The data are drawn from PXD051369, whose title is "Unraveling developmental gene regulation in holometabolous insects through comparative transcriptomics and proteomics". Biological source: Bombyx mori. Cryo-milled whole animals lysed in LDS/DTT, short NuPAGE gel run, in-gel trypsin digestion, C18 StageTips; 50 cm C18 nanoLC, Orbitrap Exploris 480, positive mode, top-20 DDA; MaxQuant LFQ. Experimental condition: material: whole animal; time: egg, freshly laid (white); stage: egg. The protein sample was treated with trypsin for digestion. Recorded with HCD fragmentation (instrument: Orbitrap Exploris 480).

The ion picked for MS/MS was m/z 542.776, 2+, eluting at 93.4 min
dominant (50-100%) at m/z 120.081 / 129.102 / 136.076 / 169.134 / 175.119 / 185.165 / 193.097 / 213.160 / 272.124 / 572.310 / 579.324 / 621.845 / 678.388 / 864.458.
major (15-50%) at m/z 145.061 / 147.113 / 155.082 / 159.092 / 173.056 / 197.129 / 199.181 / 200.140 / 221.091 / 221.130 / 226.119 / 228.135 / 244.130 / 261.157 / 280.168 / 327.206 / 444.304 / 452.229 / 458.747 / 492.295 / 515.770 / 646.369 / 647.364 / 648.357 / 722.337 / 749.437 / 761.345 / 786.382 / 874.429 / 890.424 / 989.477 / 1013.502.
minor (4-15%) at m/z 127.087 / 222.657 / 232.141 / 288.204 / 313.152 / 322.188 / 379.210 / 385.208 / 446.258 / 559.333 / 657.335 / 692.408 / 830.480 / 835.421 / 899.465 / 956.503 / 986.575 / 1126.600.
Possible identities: {"GYDGLSLFGR": "99%"}
Calculated mass: 1083.5349 Da | Share of listed intensity explained: 27% | Backbone bonds with an ion: 8 of 9 | Protein's organism: Bombyx mori | Observed mass: 1083.537 Da
Identified fragments: imm F (120.08), imm Y (136.08), y1 (175.12), a2 (193.10), b2 (221.09), y2 (232.14), y3 (379.21), y4 (492.30), y5 (579.32), y6 (692.41), y7 (749.44), y8 (864.46)
Likely also present: DGVLVINIEDDRIR (3+), giving b2 (173.06), b3 (272.12), y2 (288.20), b4 (385.21), y3 (444.30), y4 (559.33)